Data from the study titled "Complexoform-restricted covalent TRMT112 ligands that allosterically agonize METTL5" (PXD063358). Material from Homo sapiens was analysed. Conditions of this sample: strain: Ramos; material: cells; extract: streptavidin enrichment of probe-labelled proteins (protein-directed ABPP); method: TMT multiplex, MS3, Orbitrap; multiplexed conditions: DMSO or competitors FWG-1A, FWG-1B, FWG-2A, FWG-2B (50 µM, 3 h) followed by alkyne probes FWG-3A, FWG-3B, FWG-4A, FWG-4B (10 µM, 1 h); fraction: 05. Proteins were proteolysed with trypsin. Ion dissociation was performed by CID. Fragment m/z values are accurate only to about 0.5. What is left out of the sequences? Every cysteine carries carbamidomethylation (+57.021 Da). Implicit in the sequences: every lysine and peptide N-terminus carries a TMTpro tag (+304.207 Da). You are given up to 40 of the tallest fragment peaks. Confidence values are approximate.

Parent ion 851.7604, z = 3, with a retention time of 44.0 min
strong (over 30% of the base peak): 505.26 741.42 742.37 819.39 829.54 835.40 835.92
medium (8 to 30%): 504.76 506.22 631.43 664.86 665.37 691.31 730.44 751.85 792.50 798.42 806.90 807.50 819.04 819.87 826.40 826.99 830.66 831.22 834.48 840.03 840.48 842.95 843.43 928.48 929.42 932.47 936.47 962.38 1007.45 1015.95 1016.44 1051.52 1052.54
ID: NLVVVNQQESSDSGTSVSENR (good)
Mass error: -1.8 ppm; Backbone bonds with an ion: 8 of 20; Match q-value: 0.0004; Protein match: E3 ubiquitin-protein ligase Mdm2 (MDM2, Q00987); Protein's organism: Homo sapiens; Precursor neutral mass: 2552.259 Da; Order taken from the database: N1-V3, N6-S11, S13-G14, S16-V17, S18-R21
Peak labels: 505.26 (y4), 506.22 (y4 isotope), 631.43 (b3), 691.31 (y6), 730.44 (b4), 751.85 (b11²⁺), 792.50 (y7), 829.54 (b5), 830.66 (b5 isotope), 932.47 (b15²⁺), 936.47 (y9), 1051.52 (y10), 1052.54 (y10 isotope)